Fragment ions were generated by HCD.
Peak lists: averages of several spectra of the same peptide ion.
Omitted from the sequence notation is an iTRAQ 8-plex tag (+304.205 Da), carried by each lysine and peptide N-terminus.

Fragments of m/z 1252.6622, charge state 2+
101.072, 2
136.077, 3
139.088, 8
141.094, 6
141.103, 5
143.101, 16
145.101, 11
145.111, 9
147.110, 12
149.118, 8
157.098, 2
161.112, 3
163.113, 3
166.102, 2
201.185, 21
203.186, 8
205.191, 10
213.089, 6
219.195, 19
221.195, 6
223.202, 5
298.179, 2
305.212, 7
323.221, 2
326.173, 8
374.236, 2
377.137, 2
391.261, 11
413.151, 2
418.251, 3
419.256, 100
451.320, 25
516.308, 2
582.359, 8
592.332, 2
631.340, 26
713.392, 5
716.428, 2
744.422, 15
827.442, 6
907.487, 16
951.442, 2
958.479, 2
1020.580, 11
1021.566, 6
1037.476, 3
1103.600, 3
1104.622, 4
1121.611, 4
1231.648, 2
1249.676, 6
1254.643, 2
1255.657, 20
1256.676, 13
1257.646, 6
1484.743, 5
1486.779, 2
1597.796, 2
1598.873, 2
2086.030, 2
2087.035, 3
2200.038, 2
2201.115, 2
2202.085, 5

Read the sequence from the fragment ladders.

At charge 2+, a precursor m/z of 1252.6622 gives a neutral mass of 2503.310 Da.

Series: y; read from: C-terminus; start: water plus a proton (19.018):
y1 451.320: +432.302 = K(+304.21)
y2 582.359: +131.039 = M
y3 713.392: +131.033 = M
y4 827.442: +114.050 = N
y5 958.479: +131.037 = M
y? 1255.657: +297.178 = an open gap
What remains between the final y ion and the whole peptide (MH+)? 1248.66 = an open gap

Reading the b ions from the N-terminus, with a proton (1.007) as the start:
b1 419.256: +418.249 = N with the terminal +304.21
b2 516.308: +97.052 = P
b3 631.340: +115.032 = D
b4 744.422: +113.082 = L/I
b5 907.487: +163.065 = Y
b6 1020.580: +113.093 = L/I
b7 1121.611: +101.031 = T
b8 1249.676: +128.065 = Q

Combined: NPDLYLTQ(297.178 Da)MNMMK. These steps give only the mass of each gap. Mass does not tell L from I, so L stands for either.

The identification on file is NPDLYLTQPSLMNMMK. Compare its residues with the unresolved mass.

The gap of 297.178 is PSL, calculated 297.169.
Peptide mass: 2503.310 Da (calculated).

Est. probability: 99%
Fragment ions:
101.072 → Q immonium
136.077 → Y immonium
213.089 → internal PD
298.179 → internal PSL
305.212 → cleaved tag
326.173 → internal PDL
377.137 → internal MNM
391.261 → a1
419.256 → b1
451.320 → y1
516.308 → b2
582.359 → y2
631.340 → b3
713.392 → y3
716.428 → a4
744.422 → b4
827.442 → y4
907.487 → b5
958.479 → y5
1020.580 → b6
1103.600 → b7-H2O
1121.611 → b7
1231.648 → b8-H2O
1249.676 → b8
1255.657 → y8
1256.676 → y8+i
1484.743 → y10
2086.030 → y15
2087.035 → y15+i